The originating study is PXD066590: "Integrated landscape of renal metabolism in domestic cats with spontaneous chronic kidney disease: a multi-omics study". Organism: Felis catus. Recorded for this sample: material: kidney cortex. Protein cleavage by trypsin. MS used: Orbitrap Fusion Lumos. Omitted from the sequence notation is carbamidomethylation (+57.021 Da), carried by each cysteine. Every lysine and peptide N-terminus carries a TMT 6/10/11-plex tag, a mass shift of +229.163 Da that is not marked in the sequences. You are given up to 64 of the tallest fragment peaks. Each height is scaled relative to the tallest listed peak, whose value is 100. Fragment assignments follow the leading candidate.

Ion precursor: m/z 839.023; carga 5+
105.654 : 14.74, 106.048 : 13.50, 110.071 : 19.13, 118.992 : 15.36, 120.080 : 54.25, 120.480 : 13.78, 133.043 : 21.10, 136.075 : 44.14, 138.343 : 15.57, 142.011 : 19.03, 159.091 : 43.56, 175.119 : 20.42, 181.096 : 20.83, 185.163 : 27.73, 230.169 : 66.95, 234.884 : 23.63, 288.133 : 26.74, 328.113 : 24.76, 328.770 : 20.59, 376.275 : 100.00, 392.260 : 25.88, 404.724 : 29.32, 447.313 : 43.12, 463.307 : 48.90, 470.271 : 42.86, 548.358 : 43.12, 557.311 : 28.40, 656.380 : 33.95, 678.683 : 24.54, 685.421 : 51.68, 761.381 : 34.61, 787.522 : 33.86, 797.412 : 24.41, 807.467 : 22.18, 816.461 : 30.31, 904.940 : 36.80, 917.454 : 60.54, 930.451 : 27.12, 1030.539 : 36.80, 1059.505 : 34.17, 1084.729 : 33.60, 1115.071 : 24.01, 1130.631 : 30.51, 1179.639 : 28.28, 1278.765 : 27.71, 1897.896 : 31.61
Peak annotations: immonium H = 110.071 | immonium F = 120.080 | immonium C(cam) = 133.043 | immonium W = 159.091 | tag ion = 230.169 | TW internal = 288.133 | PDD internal = 328.113 | y1 = 376.275 | y2 = 447.313 | y3 = 548.358 | b3 = 557.311 | b4 = 656.380 | y4 = 685.421 | y11²⁺ = 761.381 | y5 = 816.461 | y13²⁺ = 904.940 | b6 = 917.454 | b7 = 1030.539
Peptide matches:
1. TPEVTCLVVDLGPDDSNVQITWFVDNTEMHTAK at M+1 | 45%
2. TPEVTCLVVDLGPDDSDVQITWFVDNTEMHTAK | 45%
Different peptides fit this precursor.